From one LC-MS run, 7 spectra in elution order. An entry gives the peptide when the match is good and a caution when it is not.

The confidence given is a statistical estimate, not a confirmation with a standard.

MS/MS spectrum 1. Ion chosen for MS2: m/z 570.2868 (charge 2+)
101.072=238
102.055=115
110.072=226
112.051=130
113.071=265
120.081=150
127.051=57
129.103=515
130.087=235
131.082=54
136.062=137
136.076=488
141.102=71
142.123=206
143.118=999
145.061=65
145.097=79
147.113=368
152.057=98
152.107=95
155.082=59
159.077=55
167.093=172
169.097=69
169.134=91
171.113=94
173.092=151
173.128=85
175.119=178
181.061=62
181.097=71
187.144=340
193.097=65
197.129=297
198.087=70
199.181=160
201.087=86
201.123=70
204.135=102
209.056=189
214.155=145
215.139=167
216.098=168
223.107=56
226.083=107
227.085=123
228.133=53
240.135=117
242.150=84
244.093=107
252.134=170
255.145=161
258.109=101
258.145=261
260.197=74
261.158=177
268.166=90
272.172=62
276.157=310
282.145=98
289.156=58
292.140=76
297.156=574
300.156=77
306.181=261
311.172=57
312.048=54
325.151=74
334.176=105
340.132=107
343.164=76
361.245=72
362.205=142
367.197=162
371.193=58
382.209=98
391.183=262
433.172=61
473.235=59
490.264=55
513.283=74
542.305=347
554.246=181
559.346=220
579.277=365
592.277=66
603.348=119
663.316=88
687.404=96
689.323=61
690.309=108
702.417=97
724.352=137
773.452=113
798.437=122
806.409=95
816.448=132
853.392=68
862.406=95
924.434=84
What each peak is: 129.103 -> y1-H2O+; 136.076 -> imm. Y; 147.113 -> y1+; 187.144 -> a2+; 276.157 -> y2+; 197.129 -> b2-H2O+; 391.183 -> y3+; 258.145 -> y2-H2O+; 130.087 -> y1-NH3+; 554.246 -> y4+; 215.139 -> b2+; 724.352 -> y6+; 102.055 -> imm. E; 334.176 -> internal-GLY; 258.109 -> internal-AEG; 282.145 -> internal-EGL-H2O; 268.166 -> b3-H2O+; 924.434 -> y8+; 300.156 -> internal-EGL; 853.392 -> y7+; 371.193 -> internal-AEGL
Best candidate: LTAEGLYDEK with an M+1 precursor, probability 99%

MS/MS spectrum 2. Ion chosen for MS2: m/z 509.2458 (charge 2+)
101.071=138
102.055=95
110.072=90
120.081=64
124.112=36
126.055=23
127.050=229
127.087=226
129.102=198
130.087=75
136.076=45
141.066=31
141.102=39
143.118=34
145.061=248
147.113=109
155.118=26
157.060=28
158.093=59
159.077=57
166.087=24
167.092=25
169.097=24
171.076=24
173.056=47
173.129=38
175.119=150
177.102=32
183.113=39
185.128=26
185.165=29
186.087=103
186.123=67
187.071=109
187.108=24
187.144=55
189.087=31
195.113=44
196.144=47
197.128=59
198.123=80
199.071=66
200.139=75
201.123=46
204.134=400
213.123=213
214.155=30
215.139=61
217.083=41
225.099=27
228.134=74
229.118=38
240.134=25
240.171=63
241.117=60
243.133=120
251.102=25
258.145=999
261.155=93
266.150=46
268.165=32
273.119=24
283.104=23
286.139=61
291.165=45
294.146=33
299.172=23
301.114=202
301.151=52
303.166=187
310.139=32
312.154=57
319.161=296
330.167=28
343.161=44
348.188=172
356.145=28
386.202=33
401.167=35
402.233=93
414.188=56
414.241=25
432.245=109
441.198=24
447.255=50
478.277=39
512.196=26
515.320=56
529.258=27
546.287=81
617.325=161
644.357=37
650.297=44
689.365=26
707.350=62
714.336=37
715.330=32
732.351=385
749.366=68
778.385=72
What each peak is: 258.145 -> a2+; 204.134 -> y2+; 732.351 -> y7+; 319.161 -> y3+; 145.061 -> a1+; 301.114 -> internal-DAN; 129.102 -> y1-H2O+; 617.325 -> y6+; 432.245 -> y4+; 147.113 -> y1+; 546.287 -> y5+; 130.087 -> y1-NH3+; 186.123 -> y2-H2O+; 286.139 -> b2+; 301.151 -> y3-H2O+; 173.056 -> b1+; 343.161 -> internal-NLD; 714.336 -> y7-H2O+; 401.167 -> b3+; 715.330 -> y7-NH3+; 529.258 -> y5-NH3+; 187.108 -> y2-NH3+; 299.172 -> internal-ANL
Best candidate: [Carbamidomethyl]-DLDANLDGK, probability 80%; else D[Carbamidomethyl]LDANLDGK, probability 5%

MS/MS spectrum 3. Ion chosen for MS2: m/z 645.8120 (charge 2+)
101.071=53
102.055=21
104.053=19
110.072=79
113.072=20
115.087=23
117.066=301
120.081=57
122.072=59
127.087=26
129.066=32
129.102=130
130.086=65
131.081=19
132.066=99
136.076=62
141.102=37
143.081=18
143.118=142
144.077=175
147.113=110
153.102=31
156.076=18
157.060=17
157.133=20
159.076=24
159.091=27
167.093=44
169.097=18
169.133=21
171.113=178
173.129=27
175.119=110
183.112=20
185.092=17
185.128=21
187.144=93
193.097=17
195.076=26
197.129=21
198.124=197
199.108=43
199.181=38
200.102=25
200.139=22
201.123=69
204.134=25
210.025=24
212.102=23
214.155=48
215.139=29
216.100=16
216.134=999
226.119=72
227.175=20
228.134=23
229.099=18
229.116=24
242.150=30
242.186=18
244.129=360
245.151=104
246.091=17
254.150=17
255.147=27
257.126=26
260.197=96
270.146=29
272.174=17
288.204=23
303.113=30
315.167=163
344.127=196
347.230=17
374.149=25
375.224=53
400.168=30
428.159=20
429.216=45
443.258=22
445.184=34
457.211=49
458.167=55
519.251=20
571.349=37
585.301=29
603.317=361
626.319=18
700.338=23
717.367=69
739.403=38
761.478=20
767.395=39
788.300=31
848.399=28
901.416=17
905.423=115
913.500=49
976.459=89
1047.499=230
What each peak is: 216.134 -> a2+; 603.317 -> y5+; 244.129 -> b2+; 117.066 -> a1+; 1047.499 -> y10+; 344.127 -> internal-PMD; 171.113 -> internal-VA; 315.167 -> b3+; 143.118 -> internal-VA-CO; 129.102 -> y1-H2O+; 905.423 -> y8+; 147.113 -> y1+; 260.197 -> y2+; 976.459 -> y9+; 226.119 -> b2-H2O+; 717.367 -> y6+; 201.123 -> internal-DL-CO; 130.086 -> y1-NH3+; 458.167 -> internal-NPMD; 101.071 -> internal-AG-CO; 375.224 -> y3+; 457.211 -> internal-PMDL; 129.066 -> internal-AG; 242.150 -> internal-VAA; 303.113 -> internal-GMN; 400.168 -> internal-GMNP; 585.301 -> y5-H2O+; 848.399 -> y7+; 200.102 -> internal-AAG; 374.149 -> internal-AGMN; 229.116 -> internal-DL; 212.102 -> internal-NP; 700.338 -> y6-NH3+; 115.087 -> internal-AA-CO; 104.053 -> imm. M; 229.099 -> internal-PM; 143.081 -> internal-AA; 242.186 -> y2-H2O+; 246.091 -> internal-MN
Best candidate: [Carbamidomethyl]-SVAAGMNPMDLK, probability 70%

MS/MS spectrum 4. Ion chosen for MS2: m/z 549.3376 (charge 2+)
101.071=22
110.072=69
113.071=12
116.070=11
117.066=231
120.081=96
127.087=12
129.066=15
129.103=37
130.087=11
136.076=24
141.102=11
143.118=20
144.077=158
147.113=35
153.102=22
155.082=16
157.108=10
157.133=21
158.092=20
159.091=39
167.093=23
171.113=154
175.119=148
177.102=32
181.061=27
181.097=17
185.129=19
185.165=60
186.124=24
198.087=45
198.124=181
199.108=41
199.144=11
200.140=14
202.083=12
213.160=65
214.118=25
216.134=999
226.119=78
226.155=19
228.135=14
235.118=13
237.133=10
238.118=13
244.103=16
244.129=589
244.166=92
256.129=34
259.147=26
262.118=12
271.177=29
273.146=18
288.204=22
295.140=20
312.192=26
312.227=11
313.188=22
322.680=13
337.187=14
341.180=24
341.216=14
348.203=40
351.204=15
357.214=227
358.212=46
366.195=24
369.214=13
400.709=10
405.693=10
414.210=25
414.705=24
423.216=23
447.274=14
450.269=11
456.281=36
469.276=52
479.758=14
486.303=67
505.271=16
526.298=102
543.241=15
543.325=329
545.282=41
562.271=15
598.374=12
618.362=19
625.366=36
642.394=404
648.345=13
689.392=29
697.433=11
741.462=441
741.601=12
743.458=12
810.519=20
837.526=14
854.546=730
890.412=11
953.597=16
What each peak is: 216.134 -> a2+; 854.546 -> y8+; 244.129 -> b2+; 741.462 -> y7+; 642.394 -> y6+; 543.325 -> y5+; 117.066 -> a1+; 357.214 -> b3+; 171.113 -> internal-PT-CO; 175.119 -> y1+; 526.298 -> y5-NH3+; 226.119 -> b2-H2O+; 486.303 -> y4+; 213.160 -> internal-VI; 185.165 -> internal-VI-CO; 469.276 -> y4-NH3+; 199.108 -> internal-PT; 625.366 -> y6-NH3+; 456.281 -> b4+; 256.129 -> internal-GPT; 271.177 -> y2-NH3+; 312.192 -> internal-PTL; 313.188 -> y6-NH3++; 288.204 -> y2+; 158.092 -> y1-NH3+; 181.097 -> internal-PT-H2O; 155.082 -> internal-GP; 837.526 -> y8-NH3+; 238.118 -> internal-GPT-H2O; 369.214 -> internal-GPTL; 127.087 -> internal-GP-CO; 312.227 -> internal-VIV; 199.144 -> internal-VV; 157.108 -> y1-H2O+
Best candidate: [Carbamidomethyl]-SVIVVGPTLR, probability 70%

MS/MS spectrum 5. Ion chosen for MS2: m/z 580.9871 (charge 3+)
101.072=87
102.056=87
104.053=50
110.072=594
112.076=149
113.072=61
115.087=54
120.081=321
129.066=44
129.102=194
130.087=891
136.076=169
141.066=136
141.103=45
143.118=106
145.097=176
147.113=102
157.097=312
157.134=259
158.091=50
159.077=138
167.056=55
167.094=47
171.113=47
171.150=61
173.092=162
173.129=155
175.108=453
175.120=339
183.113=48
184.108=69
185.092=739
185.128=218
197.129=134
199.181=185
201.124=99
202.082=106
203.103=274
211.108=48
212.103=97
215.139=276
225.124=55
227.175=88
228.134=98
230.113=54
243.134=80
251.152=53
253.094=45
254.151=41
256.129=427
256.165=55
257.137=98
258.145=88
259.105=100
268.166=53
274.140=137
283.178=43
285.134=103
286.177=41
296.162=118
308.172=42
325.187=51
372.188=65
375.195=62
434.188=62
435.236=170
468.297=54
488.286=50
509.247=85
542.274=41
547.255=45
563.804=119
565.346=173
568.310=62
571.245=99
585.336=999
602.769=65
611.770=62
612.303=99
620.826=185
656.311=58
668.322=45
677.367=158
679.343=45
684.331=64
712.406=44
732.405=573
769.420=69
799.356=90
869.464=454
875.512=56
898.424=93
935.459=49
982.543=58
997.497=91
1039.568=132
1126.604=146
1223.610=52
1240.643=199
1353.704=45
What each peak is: 585.336 -> y5+; 185.092 -> b2-H2O+; 110.072 -> imm. H; 732.405 -> y6+; 869.464 -> y7+; 175.108 -> a2+; 256.129 -> b3-H2O+; 175.120 -> y1+; 120.081 -> imm. F; 203.103 -> b2+; 157.134 -> internal-AL-CO; 185.128 -> internal-AL; 1240.643 -> y11+; 199.181 -> internal-LI-CO; 620.826 -> y11++; 145.097 -> internal-TA-CO; 435.236 -> y7++; 173.092 -> internal-TA; 677.367 -> y12++; 1126.604 -> y10+; 274.140 -> b3+; 1039.568 -> y9+; 563.804 -> y10++; 143.118 -> internal-GL-CO; 202.082 -> internal-NS; 285.134 -> internal-HF; 259.105 -> internal-NSG; 228.134 -> internal-IN; 257.137 -> internal-HF-CO; 258.145 -> internal-SGL; 227.175 -> internal-LI; 102.056 -> imm. E; 372.188 -> internal-INSG; 568.310 -> y5-NH3+; 375.195 -> y3+; 982.543 -> y8+; 251.152 -> internal-LH; 268.166 -> internal-TAL-H2O; 1223.610 -> y11-NH3+; 158.091 -> y1-NH3+; 488.286 -> y4+; 171.113 -> internal-GL; 308.172 -> internal-GLH; 286.177 -> internal-TAL
Best candidate: TTALINSGLHFPLAER with an M+1 precursor, probability 99%

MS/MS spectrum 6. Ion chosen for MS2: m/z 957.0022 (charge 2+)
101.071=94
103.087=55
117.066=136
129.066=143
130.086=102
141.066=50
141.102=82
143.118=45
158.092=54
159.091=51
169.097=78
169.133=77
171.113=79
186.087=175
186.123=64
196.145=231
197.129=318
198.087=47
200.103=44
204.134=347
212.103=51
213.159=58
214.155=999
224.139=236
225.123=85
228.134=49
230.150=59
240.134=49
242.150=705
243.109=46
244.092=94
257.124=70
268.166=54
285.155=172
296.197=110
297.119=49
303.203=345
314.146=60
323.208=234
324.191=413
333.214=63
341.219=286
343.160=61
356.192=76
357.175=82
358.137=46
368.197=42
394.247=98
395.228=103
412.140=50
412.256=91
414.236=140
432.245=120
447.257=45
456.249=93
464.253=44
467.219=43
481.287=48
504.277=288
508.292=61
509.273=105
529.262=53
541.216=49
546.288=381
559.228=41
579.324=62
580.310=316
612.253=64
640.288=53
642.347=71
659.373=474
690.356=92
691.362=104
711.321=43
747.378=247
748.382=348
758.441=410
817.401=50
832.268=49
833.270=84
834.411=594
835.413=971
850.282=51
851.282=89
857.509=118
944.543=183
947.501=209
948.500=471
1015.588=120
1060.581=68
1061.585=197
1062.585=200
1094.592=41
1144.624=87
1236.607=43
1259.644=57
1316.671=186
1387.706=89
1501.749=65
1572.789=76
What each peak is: -
Best candidate: no confident match

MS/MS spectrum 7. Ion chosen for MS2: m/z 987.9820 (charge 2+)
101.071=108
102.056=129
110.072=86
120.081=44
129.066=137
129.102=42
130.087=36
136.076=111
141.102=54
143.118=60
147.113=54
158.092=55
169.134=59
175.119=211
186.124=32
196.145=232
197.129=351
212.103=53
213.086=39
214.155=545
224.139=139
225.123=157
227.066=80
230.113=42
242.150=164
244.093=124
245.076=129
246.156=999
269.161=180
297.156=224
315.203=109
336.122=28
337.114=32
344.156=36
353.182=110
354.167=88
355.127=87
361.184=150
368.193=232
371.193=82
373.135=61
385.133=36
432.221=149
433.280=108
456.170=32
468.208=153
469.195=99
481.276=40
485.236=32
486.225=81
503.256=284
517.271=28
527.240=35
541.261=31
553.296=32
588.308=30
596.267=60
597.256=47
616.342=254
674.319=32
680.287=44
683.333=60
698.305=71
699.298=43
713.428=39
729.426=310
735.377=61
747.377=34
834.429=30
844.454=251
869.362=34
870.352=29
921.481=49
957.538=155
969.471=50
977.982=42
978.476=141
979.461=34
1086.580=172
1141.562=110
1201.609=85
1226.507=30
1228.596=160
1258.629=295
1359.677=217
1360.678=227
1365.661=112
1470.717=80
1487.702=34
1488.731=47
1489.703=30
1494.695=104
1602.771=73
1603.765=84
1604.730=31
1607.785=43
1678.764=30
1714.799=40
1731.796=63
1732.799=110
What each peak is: 246.156 -> y2+; 214.155 -> a2+; 729.426 -> y7+; 1258.629 -> y12+; 503.256 -> y5+; 616.342 -> y6+; 844.454 -> y8+; 1360.678 -> y13+ isotope; 1359.677 -> y13+; 175.119 -> y1+; 1086.580 -> y10+; 242.150 -> b2+; 225.123 -> b2-NH3+; 957.538 -> y9+; 468.208 -> b4-H2O+; 361.184 -> y3+; 432.221 -> y4+; 224.139 -> b2-H2O+; 245.076 -> internal-ED; 102.056 -> imm. E; 1732.799 -> y16+; 353.182 -> b3-H2O+; 101.071 -> a1+; 469.195 -> b4-NH3+; 354.167 -> b3-NH3+; 1201.609 -> y11+; 371.193 -> b3+; 486.225 -> b4+; 227.066 -> internal-ED-H2O; 1470.717 -> y14-H2O+; 698.305 -> b6-H2O+; 158.092 -> y1-NH3+; 597.256 -> b5-H2O+; 1488.731 -> y14+; 344.156 -> y3-NH3+; 870.352 -> b8-H2O+
Best candidate: QIEDETGDEIDILAADAR with an M+1 precursor, probability 90%

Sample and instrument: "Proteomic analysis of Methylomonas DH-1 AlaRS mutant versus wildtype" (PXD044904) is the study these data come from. The sample was prepared from Methylomonas sp. Cell lysate proteins (100 µg) in TEAB reduced with DTT, alkylated with IAA, trypsin-digested, desalted on Oasis HLB; nanoLC on PepMap C18 50 cm, 130 min gradient; Q Exactive Plus positive mode, data-dependent top 12. Experimental condition: strain: DH-1; material: cells; medium: nitrate mineral salts medium with 20% methane. The protein sample was treated with trypsin for digestion. Mass spectrometer Q Exactive Plus, fragmentation HCD.